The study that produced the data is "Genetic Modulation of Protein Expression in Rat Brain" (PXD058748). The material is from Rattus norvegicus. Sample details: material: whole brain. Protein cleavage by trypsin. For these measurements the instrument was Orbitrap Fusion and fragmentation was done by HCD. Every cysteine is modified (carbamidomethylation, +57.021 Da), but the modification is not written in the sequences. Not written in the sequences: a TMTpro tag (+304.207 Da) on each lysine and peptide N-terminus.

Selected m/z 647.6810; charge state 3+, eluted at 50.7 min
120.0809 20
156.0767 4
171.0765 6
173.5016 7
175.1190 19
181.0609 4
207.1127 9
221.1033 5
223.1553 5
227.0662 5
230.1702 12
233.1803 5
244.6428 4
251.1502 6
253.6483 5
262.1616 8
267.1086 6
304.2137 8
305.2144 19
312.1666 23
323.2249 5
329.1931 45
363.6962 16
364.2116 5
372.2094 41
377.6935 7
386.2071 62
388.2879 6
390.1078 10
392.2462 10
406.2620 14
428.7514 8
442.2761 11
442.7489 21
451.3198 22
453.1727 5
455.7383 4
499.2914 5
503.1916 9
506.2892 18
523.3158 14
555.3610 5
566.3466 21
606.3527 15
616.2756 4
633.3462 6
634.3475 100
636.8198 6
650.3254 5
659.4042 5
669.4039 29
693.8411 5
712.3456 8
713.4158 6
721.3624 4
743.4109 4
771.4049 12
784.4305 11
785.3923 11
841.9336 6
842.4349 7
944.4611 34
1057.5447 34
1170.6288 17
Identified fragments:
634.3475: b3
386.2071: b4++
329.1931: y3
1057.5447: y9
944.4611: y8
669.4039: y6
312.1666: y3-NH3
442.7489: b5++
175.1190: y1
305.2144: cleaved tag
506.2892: b2
1170.6288: y10
606.3527: a3
771.4049: b4
784.4305: y7
442.2761: y4
392.2462: b1
390.1078: int. CDN
503.1916: int. ICDN
377.6935: b4-NH3++
251.1502: int. HL
636.8198: b8++
555.3610: y5
693.8411: b9++
499.2914: b6++
223.1553: int. HL-CO
743.4109: a4
Leading candidate: SNQHLICDNLLPGR
Confidence: almost certain
Modified residues: only the fixed ones
Theoretical neutral mass: 1940.0223 Da
Precursor mass error: -0.6 ppm
Share of listed intensity explained: 62%
Backbone bonds with an ion: 12 of 13
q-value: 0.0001
From protein: Ryanodine receptor 2 (Ryr2, B0LPN4)
Position in protein: 620-633
Organism: Rattus norvegicus